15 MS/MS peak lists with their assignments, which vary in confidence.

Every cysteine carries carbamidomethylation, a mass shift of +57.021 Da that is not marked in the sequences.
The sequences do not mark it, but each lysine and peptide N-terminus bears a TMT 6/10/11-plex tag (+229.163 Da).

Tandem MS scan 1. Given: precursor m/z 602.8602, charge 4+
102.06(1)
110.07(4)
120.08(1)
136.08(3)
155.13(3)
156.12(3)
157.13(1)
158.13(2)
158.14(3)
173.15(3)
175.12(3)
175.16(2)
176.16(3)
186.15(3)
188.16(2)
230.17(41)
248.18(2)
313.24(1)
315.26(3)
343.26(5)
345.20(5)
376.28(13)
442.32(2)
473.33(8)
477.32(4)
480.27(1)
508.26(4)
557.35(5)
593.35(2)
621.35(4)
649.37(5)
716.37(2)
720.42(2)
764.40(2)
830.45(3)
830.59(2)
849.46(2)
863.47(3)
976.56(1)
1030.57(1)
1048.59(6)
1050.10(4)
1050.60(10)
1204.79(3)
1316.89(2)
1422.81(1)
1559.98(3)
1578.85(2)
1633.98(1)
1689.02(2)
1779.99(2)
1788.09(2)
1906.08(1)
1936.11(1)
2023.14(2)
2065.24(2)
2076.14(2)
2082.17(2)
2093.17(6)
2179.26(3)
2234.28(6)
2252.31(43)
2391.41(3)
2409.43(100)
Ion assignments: 376.28 y1 +K; 473.33 y2 +P; 830.59 y3 +K; 1316.89 y5 +KE; 1559.98 y7 +NE; 1689.02 y8 +E; 1788.09 y9 +V; 345.20 b1 +D; 508.26 b2 +Y; 621.35 b3 +I; 720.42 b4 +V; 849.46 b5 +E; 1578.85 b9; 1936.11 b10 +K; 480.27 a2; 593.35 a3; 102.06 imm. E; 136.08 imm. Y; 230.17 intact tag
Top hit: DYIVENEKEKPK - 0.99

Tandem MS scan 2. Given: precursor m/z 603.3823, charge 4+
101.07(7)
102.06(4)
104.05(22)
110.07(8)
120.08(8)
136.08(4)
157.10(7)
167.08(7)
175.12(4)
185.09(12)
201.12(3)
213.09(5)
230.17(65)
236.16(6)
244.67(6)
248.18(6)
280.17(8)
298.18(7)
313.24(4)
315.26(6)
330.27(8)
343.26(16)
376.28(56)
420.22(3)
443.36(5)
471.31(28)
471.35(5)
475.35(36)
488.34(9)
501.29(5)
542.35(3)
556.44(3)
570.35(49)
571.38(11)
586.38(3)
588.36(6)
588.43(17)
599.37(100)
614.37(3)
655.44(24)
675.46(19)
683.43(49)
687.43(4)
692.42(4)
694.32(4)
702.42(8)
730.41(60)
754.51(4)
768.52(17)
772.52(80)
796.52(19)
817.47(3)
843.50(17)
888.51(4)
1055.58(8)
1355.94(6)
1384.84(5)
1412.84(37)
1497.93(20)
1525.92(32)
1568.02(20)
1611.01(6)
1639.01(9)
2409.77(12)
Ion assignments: 376.28 y1 +K; 475.35 y2 +V; 588.43 y3 +L; 675.46 y4 +S; 772.52 y5 +P; 1355.94 y8 +KLI; 1568.02 y10 +PD; 343.26 b1 +I; 471.31 b2 +Q; 599.37 b3 +Q; 730.41 b4 +M; 843.50 b5 +L; 1055.58 b7 +PD; 1412.84 b8 +K; 1525.92 b9 +L; 1639.01 b10 +I; 754.51 y5-H2O; 315.26 a1; 571.38 a3; 702.42 a4; 1384.84 a8; 1497.93 a9; 1611.01 a10; 157.10 internal-PS-CO; 167.08 internal-PS-H2O; 185.09 internal-PS; 201.12 internal-SL; 213.09 internal-PD; 280.17 internal-IPS-H2O; 298.18 internal-IPS; 443.36 internal-KL-CO; 471.35 internal-KL; 570.35 internal-PDK; 586.38 internal-DKL; 683.43 internal-LPDK; 796.52 internal-PDKLI; 101.07 imm. Q; 104.05 imm. M; 230.17 intact tag
Top hit: IQQMLPDKLIPSLVK - 0.99

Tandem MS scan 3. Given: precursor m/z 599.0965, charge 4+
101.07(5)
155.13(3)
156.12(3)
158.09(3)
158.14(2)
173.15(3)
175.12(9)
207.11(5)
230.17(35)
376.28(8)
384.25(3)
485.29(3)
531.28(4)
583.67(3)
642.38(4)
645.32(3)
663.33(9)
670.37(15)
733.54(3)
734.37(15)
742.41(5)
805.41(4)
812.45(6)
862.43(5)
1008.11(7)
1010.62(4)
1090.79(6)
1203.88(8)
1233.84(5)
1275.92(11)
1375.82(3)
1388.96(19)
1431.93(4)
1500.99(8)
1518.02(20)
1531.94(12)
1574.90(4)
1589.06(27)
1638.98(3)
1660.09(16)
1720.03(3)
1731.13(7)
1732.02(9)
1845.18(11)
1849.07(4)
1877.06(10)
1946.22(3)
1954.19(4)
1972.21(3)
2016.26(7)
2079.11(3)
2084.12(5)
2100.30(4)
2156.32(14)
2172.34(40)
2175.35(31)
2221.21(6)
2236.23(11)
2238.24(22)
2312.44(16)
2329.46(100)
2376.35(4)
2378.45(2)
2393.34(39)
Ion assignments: 175.12 y1 +R; 862.43 y7; 1531.94 b8; 1877.06 b11 +SEE; 158.09 y1-NH3; 1849.07 a11; 101.07 imm. Q; 230.17 intact tag
Top hit: ASKKINSDSEELTQR - 0.60

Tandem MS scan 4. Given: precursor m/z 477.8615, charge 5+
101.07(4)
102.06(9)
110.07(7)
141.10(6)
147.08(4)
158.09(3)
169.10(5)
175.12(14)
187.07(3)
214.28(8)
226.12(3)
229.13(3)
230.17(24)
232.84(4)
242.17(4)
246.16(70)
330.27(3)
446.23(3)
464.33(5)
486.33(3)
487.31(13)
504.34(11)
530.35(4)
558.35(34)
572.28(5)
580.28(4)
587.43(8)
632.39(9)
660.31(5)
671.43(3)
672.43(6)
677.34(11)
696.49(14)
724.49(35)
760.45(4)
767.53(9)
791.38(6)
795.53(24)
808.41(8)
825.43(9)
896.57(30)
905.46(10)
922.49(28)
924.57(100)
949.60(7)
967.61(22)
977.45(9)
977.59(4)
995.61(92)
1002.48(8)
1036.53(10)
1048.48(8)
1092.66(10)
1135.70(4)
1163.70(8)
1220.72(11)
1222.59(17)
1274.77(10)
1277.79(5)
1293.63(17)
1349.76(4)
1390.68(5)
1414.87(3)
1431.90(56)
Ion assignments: 175.12 y1 +R; 246.16 y2 +A; 572.28 y6; 825.43 y8 +PR; 922.49 y9 +P; 1036.53 y10 +N; 1222.59 y12 +GE; 1293.63 y13 +A; 1390.68 y14 +P; 587.43 b1 +K; 724.49 b2 +H; 242.17 b2+++; 795.53 b3 +A; 924.57 b4 +E; 995.61 b5 +A; 1092.66 b6 +P; 1163.70 b7 +A; 1220.72 b8 +G; 1349.76 b9 +E; 158.09 y1-NH3; 229.13 y2-NH3; 808.41 y8-NH3; 905.46 y9-NH3; 977.59 b5-H2O; 696.49 a2; 767.53 a3; 896.57 a4; 967.61 a5; 1135.70 a7; 141.10 internal-AP-CO; 169.10 internal-AP; 187.07 internal-GE; 226.12 internal-PAG; 580.28 internal-PRGPGD; 102.06 imm. E; 110.07 imm. H; 230.17 intact tag
Top hit: KHAEAPAGENPPRGPGDAR - 0.99

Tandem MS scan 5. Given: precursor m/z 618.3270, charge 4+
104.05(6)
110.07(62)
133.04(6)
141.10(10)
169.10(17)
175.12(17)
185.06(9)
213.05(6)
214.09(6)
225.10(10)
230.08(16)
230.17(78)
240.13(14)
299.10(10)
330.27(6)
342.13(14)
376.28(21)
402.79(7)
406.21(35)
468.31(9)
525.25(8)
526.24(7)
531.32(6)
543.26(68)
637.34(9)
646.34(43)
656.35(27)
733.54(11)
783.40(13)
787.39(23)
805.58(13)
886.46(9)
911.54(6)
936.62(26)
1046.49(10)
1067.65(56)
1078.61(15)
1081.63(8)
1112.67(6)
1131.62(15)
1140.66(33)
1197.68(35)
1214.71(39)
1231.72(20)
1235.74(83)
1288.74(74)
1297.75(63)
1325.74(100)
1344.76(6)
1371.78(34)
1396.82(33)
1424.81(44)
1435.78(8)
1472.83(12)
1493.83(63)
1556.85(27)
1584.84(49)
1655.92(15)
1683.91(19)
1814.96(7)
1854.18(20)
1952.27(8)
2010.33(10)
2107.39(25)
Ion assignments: 175.12 y1 +R; 406.21 y4 +SGS; 543.26 y5 +H; 656.35 y6 +I; 787.39 y7 +M; 886.46 y8 +V; 1046.49 y9 +C; 531.32 b3 +MGI; 646.34 b4 +D; 783.40 b5 +H; 1140.66 b6 +K; 1197.68 b7 +G; 1325.74 b8 +Q; 1424.81 b9 +V; 1584.84 b10 +C; 1683.91 b11 +V; 1814.96 b12 +M; 525.25 y5-H2O; 526.24 y5-NH3; 1112.67 a6; 1297.75 a8; 1396.82 a9; 1556.85 a10; 1655.92 a11; 104.05 imm. M; 110.07 imm. H; 133.04 imm. C(cam); 230.17 intact tag
Top hit: MGIDHKGQVCVMIHSGSR - 0.99

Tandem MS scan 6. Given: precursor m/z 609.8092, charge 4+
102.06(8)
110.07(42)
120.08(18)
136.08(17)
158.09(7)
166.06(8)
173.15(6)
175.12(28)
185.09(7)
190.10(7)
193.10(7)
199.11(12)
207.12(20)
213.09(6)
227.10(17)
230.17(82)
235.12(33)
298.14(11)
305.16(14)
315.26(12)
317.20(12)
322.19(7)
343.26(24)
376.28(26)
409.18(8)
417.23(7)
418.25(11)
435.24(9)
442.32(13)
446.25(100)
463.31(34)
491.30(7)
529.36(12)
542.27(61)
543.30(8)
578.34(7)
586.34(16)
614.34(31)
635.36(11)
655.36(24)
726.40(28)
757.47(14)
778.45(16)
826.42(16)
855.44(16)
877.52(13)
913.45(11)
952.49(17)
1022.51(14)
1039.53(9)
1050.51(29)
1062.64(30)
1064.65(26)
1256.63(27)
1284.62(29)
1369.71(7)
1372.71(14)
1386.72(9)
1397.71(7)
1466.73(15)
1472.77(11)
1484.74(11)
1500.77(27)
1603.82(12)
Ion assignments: 175.12 y1 +R; 322.19 y2 +F; 542.27 y4 +GY; 655.36 y5 +L; 726.40 y6 +A; 855.44 y7 +E; 952.49 y8 +P; 1039.53 y9 +S; 1386.72 y12 +PHL; 317.20 b1 +S; 446.25 b2 +E; 543.30 b3 +P; 614.34 b4 +A; 826.42 b6 +PD; 913.45 b7 +S; 1050.51 b8 +H; 1284.62 b10 +PH; 1397.71 b11 +L; 1484.74 b12 +S; 158.09 y1-NH3; 305.16 y2-NH3; 1466.73 b12-H2O; 418.25 a2; 586.34 a4; 1022.51 a8; 1256.63 a10; 1369.71 a11; 185.09 internal-SP; 199.11 internal-EP-CO; 207.12 internal-HP-CO; 213.09 internal-PD; 227.10 internal-EP; 235.12 internal-HP; 298.14 internal-EPA; 435.24 internal-PHLS; 102.06 imm. E; 110.07 imm. H; 120.08 imm. F; 136.08 imm. Y; 230.17 intact tag
Top hit: SEPAPDSHPHLSPEALGYFR - 0.99

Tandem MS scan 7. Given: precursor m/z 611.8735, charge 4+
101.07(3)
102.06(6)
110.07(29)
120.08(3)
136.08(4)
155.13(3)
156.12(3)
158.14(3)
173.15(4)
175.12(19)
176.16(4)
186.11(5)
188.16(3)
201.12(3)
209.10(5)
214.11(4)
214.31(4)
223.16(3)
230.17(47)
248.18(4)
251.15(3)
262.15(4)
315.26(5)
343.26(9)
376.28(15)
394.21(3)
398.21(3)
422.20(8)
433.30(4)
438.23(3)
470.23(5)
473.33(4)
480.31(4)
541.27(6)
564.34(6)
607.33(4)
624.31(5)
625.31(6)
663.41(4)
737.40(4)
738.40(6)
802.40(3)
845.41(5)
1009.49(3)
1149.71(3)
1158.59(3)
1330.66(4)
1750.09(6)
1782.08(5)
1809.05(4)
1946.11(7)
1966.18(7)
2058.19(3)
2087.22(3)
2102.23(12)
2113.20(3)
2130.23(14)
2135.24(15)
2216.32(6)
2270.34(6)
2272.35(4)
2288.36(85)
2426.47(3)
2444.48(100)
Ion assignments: 376.28 y1 +K; 564.34 y3 +GM; 663.41 y4 +V; 1149.71 y6 +KE; 2102.23 y12; 343.26 b1 +L; 480.31 b2 +H; 1782.08 b9; 315.26 a1; 2444.48 precursor; 102.06 imm. E; 110.07 imm. H; 230.17 intact tag
Top hit: LHSEIKEKEVGMK - 0.99

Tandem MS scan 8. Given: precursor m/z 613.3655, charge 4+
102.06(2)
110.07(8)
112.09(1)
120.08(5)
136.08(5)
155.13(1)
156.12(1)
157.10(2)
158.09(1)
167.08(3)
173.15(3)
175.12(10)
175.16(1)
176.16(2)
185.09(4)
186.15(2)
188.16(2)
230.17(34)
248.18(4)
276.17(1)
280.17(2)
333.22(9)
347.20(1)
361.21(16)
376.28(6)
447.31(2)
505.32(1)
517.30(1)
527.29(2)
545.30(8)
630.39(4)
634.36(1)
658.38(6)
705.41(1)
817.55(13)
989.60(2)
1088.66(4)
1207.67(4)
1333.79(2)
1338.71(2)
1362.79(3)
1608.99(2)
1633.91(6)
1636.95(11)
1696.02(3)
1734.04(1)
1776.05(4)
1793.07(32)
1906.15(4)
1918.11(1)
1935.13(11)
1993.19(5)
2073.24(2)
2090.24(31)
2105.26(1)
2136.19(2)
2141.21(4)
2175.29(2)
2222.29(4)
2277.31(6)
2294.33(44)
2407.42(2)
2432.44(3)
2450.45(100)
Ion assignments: 175.12 y1 +R; 276.17 y2 +T; 347.20 y3 +A; 817.55 y5 +KI; 989.60 y7 +GD; 1088.66 y8 +V; 1608.99 y10 +YK; 1696.02 y11 +S; 1793.07 y12 +P; 1906.15 y13 +L; 1993.19 y14 +S; 2090.24 y15 +P; 361.21 b1 +M; 545.30 b3 +PS; 658.38 b4 +L; 1362.79 b8; 1633.91 b11 +VGD; 2175.29 b14 +KIA; 158.09 y1-NH3; 1776.05 y12-NH3; 527.29 b3-H2O; 333.22 a1; 517.30 a3; 630.39 a4; 2450.45 precursor; 705.41 internal-PSYK; 112.09 imm. R-NH3; 136.08 imm. Y; 230.17 intact tag
Top hit: MPSLPSYKVGDKIATR - 0.99

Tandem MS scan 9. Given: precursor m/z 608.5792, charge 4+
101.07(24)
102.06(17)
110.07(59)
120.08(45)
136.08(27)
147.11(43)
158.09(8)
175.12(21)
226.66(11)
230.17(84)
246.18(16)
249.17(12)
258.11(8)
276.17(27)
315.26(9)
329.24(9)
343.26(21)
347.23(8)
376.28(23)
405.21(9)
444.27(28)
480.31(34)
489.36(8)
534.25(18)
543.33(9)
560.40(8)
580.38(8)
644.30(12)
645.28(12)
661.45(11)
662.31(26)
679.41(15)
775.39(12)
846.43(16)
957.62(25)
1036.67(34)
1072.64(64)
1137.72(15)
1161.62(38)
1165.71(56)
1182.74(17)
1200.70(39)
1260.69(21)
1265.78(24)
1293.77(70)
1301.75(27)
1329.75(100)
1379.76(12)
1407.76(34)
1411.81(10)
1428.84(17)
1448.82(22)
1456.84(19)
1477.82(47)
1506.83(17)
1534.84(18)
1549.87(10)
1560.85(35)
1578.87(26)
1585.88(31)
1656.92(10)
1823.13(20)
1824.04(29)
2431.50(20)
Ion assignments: 175.12 y1 +R; 276.17 y2 +T; 405.21 y3 +E; 534.25 y4 +E; 662.31 y5 +Q; 775.39 y6 +L; 846.43 y7 +A; 343.26 b1 +L; 480.31 b2 +H; 679.41 b4 +QA; 1036.67 b5 +K; 1165.71 b6 +E; 1293.77 b7 +Q; 1456.84 b8 +Y; 1585.88 b9 +E; 1656.92 b10 +A; 158.09 y1-NH3; 644.30 y5-H2O; 645.28 y5-NH3; 315.26 a1; 580.38 a3; 1137.72 a6; 1265.78 a7; 1428.84 a8; 101.07 imm. Q; 102.06 imm. E; 110.07 imm. H; 136.08 imm. Y; 230.17 intact tag
Top hit: LHQAKEQYEALQEETR - 0.99

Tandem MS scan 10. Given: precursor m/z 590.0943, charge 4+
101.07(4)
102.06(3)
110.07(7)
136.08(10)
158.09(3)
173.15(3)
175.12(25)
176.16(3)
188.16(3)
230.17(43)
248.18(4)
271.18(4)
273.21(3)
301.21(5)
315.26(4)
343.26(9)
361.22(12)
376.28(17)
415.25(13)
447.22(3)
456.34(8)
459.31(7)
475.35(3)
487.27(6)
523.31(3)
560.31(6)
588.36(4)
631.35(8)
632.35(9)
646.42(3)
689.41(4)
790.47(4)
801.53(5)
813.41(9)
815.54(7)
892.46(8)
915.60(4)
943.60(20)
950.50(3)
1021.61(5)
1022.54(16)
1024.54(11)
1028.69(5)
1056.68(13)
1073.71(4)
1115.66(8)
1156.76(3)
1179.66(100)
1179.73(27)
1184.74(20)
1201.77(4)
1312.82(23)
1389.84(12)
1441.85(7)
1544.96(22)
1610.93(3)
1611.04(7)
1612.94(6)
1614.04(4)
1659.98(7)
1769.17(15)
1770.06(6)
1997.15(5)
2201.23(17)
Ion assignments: 175.12 y1 +R; 361.22 y3 +SV; 1544.96 y10; 1659.98 y11 +D; 301.21 b1 +A; 415.25 b2 +N; 813.41 b5 +PWD; 1997.15 b12; 158.09 y1-NH3; 273.21 a1; 230.17 intact tag
Top hit: ANPWDGKSLKPDSVR - 0.90

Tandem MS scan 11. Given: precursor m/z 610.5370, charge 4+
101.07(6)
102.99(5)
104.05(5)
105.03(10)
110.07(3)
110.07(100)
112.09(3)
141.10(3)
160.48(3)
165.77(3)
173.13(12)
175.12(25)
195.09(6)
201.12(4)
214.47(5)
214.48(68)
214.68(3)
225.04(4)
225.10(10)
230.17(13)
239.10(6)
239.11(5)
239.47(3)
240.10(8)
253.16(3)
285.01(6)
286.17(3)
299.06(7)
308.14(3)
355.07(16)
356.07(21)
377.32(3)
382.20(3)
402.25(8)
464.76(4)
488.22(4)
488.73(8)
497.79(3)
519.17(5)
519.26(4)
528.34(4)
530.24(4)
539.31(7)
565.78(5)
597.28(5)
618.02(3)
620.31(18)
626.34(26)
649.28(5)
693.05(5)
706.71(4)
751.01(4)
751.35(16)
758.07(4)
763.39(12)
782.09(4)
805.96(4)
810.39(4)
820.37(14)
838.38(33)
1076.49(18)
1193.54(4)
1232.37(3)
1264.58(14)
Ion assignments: 175.12 y1 +R; 402.25 y3 +QV; 539.31 y4 +H; 626.34 y5 +S; 763.39 y6 +H; 382.20 y6++; 1193.54 y12; 597.28 y12++; 1264.58 y13 +A; 519.26 b3 +DSS; 620.31 b4 +T; 751.35 b5 +M; 838.38 b6 +S; 488.22 b7++ +H; 1076.49 b8 +T; 820.37 b6-H2O; 810.39 a6; 173.13 internal-TV-CO; 201.12 internal-TV; 225.10 internal-SH; 239.11 internal-HT; 101.07 imm. Q; 104.05 imm. M; 110.07 imm. H; 112.09 imm. R-NH3; 230.17 intact tag
Top hit: DSSTMSHTVAGGGSGDHSHQVR - 0.99

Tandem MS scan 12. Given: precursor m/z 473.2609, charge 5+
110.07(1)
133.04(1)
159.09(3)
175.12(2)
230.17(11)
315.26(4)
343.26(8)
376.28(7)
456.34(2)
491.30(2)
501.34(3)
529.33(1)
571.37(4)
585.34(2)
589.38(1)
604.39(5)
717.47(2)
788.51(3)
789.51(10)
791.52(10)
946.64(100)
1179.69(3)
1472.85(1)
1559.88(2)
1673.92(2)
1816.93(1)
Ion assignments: 175.12 y1 +R; 585.34 y5; 1179.69 y10; 1472.85 y12 +HR; 1559.88 y13 +S; 1673.92 y14 +N; 343.26 b1 +L; 529.33 b2 +W; 1816.93 y15-NH3; 315.26 a1; 501.34 a2; 110.07 imm. H; 133.04 imm. C(cam); 159.09 imm. W; 230.17 intact tag
Top hit: LWCNSHRPELVRPALER - 0.99

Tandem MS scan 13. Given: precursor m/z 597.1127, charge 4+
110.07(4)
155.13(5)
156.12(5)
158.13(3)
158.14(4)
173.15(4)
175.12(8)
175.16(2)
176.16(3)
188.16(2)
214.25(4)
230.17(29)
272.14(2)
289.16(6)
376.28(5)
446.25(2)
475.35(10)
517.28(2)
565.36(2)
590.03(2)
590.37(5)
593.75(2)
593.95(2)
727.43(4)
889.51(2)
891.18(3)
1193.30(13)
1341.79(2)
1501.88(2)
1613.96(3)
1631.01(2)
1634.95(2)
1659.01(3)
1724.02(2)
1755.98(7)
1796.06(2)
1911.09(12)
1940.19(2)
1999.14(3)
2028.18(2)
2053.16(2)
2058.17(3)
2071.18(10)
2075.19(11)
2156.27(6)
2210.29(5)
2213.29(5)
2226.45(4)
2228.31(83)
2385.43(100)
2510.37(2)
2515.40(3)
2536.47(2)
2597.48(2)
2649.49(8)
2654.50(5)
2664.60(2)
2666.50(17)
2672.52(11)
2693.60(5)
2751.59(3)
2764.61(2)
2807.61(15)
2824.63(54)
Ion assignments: 376.28 y1 +K; 475.35 y2 +V; 590.37 y3 +D; 727.43 y4 +H; 1341.79 y7 +KQE; 1940.19 y11; 446.25 b2 +SE; 517.28 b3 +A; 1659.01 b9; 1796.06 b10 +H; 1911.09 b11 +D; 1631.01 a9; 2385.43 precursor; 110.07 imm. H; 230.17 intact tag
Top hit: SEAVAKKQEHDVK - 0.90

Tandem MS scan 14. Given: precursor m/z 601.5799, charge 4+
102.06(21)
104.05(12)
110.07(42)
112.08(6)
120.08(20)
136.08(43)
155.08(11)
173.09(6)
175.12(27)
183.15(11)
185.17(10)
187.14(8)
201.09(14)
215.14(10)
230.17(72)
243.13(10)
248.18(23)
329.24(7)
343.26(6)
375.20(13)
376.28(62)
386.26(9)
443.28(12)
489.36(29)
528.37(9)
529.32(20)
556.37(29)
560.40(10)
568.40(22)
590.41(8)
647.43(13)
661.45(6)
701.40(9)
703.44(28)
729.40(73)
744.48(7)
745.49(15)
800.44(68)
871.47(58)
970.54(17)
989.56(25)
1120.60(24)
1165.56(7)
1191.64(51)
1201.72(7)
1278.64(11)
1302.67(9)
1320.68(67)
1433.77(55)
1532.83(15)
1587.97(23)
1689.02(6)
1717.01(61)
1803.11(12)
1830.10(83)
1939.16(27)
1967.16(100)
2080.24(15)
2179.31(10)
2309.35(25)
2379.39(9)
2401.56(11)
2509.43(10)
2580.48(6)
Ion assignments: 175.12 y1 +R; 375.20 y3 +AE; 989.56 y7; 1120.60 y8 +M; 1191.64 y9 +A; 1320.68 y10 +E; 1433.77 y11 +I; 1532.83 y12 +V; 343.26 b1 +I; 529.32 b3 +GE; 729.40 b5 +AE; 800.44 b6 +A; 871.47 b7 +A; 970.54 b8 +V; 1302.67 y10-H2O; 701.40 a5; 102.06 imm. E; 104.05 imm. M; 230.17 intact tag
Top hit: IGEAEAAVIEAMGKAEAER - 0.99

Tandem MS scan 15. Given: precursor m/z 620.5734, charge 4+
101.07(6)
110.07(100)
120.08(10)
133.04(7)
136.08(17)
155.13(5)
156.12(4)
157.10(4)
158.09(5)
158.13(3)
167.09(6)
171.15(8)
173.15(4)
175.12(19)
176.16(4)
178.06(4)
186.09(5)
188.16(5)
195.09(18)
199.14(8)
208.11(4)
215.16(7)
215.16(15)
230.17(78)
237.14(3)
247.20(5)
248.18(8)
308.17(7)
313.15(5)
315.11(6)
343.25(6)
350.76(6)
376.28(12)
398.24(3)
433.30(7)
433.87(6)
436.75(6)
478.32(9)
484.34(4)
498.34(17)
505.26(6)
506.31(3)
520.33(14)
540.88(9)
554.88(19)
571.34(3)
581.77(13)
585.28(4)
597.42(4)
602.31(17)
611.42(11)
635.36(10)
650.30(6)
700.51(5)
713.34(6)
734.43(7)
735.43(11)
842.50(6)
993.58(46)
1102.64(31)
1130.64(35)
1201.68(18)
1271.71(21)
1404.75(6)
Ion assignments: 175.12 y1 +R; 505.26 y4 +GCL; 602.31 y5 +P; 993.58 b5; 1130.64 b6 +H; 1201.68 b7 +A; 158.09 y1-NH3; 585.28 y5-NH3; 713.34 y6-NH3; 1102.64 a6; 315.11 internal-PGC; 101.07 imm. Q; 110.07 imm. H; 120.08 imm. F; 133.04 imm. C(cam); 136.08 imm. Y; 230.17 intact tag
Top hit: EGKYGHAACFGLQPGCLR - 0.90

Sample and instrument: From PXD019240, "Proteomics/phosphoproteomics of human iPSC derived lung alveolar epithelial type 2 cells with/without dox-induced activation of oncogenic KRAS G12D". Biological source: Homo sapiens. Proteins were proteolysed with trypsin. Data acquired on Q Exactive HF-X. Fragment m/z values are singly charged equivalents where a charge could be assigned, and as recorded otherwise.